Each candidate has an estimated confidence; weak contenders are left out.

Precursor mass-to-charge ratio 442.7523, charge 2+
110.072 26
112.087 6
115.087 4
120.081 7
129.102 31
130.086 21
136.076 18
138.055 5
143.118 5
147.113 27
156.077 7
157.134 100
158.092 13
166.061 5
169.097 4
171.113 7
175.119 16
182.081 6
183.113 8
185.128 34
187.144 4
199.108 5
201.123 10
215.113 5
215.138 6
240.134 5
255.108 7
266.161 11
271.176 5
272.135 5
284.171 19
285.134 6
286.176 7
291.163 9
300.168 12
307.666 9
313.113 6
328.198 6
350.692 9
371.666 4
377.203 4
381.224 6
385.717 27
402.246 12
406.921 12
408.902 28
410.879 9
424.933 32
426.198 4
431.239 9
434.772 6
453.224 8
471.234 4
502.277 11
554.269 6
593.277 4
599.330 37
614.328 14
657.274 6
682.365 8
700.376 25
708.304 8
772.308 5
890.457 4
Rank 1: AITPAFHK
Estimated confidence: very high
Chemical formula: C42H65N11O10
Error: -1.7 ppm
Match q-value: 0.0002
Precursor neutral mass: 883.490 Da
Peak identities:
110.072	immonium H
120.081	immonium F
129.102	y1-H2O
130.086	y1-NH3
147.113	y1
157.134	a2
169.097	internal-PA
171.113	internal-TP-CO
185.128	b2
187.144	internal-IT-CO
199.108	internal-TP
215.138	internal-IT
266.161	y2-H2O
284.171	y2
285.134	internal-FH
286.176	b3
300.168	y5++
350.692	y6++
431.239	y3
453.224	internal-PAFH
502.277	y4
599.330	y5
682.365	y6-H2O
700.376	y6

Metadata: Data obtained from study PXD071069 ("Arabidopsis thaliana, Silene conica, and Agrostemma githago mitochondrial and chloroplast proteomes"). Recorded for this sample: organism: Arabidopsis thaliana; strain: Col-0; material: purified chloroplasts from rosette leaves; time: about 9 weeks after sowing; medium: potting mix, short day (10 h light); extract: PreOmics iST lysis, S-trap tryptic digest. enzyme=trypsin. These are HCD spectra acquired on Q Exactive HF.